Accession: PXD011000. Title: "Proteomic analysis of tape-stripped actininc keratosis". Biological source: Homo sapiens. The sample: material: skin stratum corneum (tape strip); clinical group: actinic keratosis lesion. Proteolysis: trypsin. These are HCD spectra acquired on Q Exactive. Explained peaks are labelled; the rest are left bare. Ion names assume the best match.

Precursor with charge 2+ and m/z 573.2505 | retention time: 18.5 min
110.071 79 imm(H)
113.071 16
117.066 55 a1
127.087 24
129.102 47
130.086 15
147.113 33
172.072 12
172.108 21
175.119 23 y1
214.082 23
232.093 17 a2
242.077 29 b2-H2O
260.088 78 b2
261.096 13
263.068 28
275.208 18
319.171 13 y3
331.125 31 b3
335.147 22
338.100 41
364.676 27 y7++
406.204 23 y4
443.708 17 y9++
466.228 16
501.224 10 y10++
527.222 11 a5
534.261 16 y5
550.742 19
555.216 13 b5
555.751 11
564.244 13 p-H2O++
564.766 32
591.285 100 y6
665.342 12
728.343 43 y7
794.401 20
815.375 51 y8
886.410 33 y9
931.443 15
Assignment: [+57.0215]-SDASHGQSGSR
Confidence in the match: 90%
Modified residues: carbamidomethylation on the N-terminus
Formula: C42H68N18O20
Calculated mass: 1144.4857 Da
Matched intensity: 61%
Backbone bonds with an ion: 9 of 10
From protein: Filaggrin (FLG, P20930)